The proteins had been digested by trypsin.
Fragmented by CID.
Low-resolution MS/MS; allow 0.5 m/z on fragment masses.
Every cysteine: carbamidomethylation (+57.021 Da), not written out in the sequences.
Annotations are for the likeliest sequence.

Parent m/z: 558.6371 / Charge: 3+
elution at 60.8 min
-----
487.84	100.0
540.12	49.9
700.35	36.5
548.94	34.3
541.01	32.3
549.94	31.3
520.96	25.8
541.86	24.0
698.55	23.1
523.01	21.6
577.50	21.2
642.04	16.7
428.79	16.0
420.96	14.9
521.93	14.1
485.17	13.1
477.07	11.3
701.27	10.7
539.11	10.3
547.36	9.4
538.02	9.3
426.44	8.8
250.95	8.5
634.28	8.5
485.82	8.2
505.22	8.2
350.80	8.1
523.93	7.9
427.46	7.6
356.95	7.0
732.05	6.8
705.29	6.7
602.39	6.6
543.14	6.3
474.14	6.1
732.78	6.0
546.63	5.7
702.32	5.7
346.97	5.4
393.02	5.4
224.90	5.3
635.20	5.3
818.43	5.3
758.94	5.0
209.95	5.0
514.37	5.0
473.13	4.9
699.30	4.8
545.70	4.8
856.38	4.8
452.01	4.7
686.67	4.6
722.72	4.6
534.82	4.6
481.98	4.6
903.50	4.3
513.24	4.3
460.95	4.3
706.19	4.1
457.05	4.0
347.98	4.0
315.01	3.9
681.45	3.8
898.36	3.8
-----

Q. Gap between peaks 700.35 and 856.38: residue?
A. The gap equals 156.03 and corresponds to arginine (R), which has a residue mass of 156.10.

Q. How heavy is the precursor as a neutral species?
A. Using (m/z − 1.00728) × 3, the mass is 1672.889 Da.

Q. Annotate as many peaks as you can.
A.
mz,ion
487.84,b8++
700.35,y7
520.96,y10++
698.55,y13++
577.50,y11++
642.04,y12++
428.79,y8++
485.17,y9++
701.27,y7 M+1
250.95,a2
634.28,b5
350.80,y7++
705.29,b6
818.43,b7
856.38,y8

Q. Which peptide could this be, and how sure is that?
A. DYLELALRPVQSGGR
Conf.: very high
Close rivals: n/a

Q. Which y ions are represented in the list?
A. y7, y8, y9, y10, y11, y12 and y13.

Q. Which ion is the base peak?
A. At m/z 487.84 the ion is b8++, which denotes the first 8 residues (DYLELALR), charge 2+.

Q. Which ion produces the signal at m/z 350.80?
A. That peak, m/z 350.80, is y7++: the last 7 residues (PVQSGGR), charge 2+.

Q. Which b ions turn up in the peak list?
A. b5, b6, b7 and b8.